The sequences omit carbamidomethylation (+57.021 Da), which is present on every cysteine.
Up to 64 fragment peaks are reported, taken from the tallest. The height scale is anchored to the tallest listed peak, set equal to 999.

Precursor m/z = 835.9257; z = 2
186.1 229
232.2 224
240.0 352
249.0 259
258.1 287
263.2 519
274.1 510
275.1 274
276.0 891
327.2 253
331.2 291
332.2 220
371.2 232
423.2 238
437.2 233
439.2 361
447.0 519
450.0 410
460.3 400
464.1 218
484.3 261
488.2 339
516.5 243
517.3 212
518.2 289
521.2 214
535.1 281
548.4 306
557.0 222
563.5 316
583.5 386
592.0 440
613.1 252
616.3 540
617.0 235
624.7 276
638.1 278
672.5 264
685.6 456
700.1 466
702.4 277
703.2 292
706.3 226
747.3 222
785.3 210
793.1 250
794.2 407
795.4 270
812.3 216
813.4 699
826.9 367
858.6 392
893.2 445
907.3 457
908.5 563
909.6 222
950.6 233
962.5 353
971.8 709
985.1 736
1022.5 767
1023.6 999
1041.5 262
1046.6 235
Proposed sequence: SSCDLHILDAAIVEK, 0.99
PTMs: only the fixed ones
Intensity explained: 23%
Cleavages seen: 7 of 14
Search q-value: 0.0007
From protein: 5'-3' exoribonuclease 1 (Xrn1, P97789)
Protein positions: 1045-1059
Protein's organism: Mus musculus
Precursor neutral mass: 1669.837 Da
Peak identities: 276.0 y2 +EK, 488.2 y4 +IV, 858.6 y8, 971.8 y9 +I, 450.0 b4, 700.1 b6 +LH, 813.4 b7 +I, 1041.5 b9 +LD, 557.0 b10++ +A, 258.1 y2-H2O, 535.1 a5, 826.9 p-H2O++

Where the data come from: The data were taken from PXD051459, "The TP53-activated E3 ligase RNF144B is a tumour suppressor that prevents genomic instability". Sample from Mus musculus. Sample conditions: material: oncogene-expressing (E1A, HRas G12V) mouse embryonic fibroblasts; genotype: Rnf144b knockdown (shRNA); medium: DMEM with 10% FBS. Enzymatic digestion was performed using trypsin. Instrument = Orbitrap Eclipse; fragmentation = HCD. Fragment masses are of low resolution, good to about 0.5 m/z.